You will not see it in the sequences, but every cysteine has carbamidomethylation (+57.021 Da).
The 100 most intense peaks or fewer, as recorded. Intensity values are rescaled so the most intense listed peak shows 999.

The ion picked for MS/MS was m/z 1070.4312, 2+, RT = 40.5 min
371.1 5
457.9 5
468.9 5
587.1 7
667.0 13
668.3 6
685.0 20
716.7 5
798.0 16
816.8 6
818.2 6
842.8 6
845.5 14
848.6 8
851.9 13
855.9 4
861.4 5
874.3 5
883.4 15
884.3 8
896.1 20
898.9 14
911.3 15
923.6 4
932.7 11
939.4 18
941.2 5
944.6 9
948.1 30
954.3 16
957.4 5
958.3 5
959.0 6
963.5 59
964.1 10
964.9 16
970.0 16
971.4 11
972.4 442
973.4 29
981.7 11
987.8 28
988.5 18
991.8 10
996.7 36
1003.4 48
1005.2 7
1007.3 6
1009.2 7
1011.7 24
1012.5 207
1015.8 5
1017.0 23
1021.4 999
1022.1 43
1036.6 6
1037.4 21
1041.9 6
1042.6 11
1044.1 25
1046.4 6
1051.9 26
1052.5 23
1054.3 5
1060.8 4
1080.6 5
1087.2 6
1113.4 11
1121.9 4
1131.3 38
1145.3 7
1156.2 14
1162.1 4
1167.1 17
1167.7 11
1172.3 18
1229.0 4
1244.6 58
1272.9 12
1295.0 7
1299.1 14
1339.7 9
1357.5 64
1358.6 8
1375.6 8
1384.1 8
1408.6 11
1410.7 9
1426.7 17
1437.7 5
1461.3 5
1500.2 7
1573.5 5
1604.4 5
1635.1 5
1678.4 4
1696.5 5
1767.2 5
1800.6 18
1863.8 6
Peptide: LKSDHTYQSALLS(ph)GS(ph)DEE
Estimated probability: 99%
Modifications: phosphorylation on S13 and phosphorylation on S15
Bond coverage: 4 of 17
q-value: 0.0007
Measured neutral mass: 2138.848 Da
Order not shown by the fragments: L1-A10, S13-E17
Ion assignments: y_7 896.1; b_17-H3PO4++ 948.1; b_17-H2O++ 987.8; b_17++ 996.7; parent-H3PO4++ 1021.4; b_10 1131.3; b_11 1244.6; b_12 1357.5; b_12 13C 1358.6

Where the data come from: Species: Mus musculus. Recorded for this sample: run type: fraction series; material: testis; extract: phosphopeptides, SCX-IMAC enrichment; fraction: 9. Digestion enzyme: trypsin. MS/MS on LTQ Orbitrap, fragmentation by CID. Fragment tolerance: 0.5 m/z.